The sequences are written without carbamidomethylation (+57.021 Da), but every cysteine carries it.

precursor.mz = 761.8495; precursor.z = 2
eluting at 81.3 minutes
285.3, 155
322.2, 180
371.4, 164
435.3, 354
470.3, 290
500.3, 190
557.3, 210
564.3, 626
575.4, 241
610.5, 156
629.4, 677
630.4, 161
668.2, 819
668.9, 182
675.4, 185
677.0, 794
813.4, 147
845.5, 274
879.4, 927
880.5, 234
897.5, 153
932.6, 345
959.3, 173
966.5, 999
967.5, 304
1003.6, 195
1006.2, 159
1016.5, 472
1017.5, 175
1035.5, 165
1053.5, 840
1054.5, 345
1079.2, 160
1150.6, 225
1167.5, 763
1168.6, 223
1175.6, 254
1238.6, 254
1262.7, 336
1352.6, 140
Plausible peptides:
- AVNANSSWEEIM[+15.9949]R [99%]
Theoretical neutral mass: 1521.6882 Da | Error: -2.5 ppm | Explained intensity: 64% | From protein: Uncharacterized protein (B9G79_05465, A0A1Z3N6G5) | Protein positions: 47-59 | Species: Bdellovibrio bacteriovorus
Annotation:
285.3  b3
322.2  y2
435.3  y3
470.3  b5
557.3  b6
564.3  y4
575.4  y9-H2O++
675.4  y5-H2O
677.0  y11++
813.4  b8-NH3
879.4  y6
880.5  y6 isotope
959.3  b9
966.5  y7
967.5  y7 isotope
1035.5  y8-H2O
1053.5  y8
1054.5  y8 isotope
1150.6  y9-NH3
1167.5  y9
1168.6  y9 isotope
1238.6  y10
1352.6  y11

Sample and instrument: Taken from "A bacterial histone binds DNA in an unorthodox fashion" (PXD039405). The sample: organism: Bdellovibrio bacteriovorus; material: cells; extract: sucrose gradient top fraction (soluble cytosolic proteins); method: LTQ Orbitrap Velos, CID, 120 min stepped gradient. Proteins were subjected to digestion with trypsin. For these spectra the fragmentation method was CID. Low-resolution MS/MS; allow 0.5 m/z on fragment masses.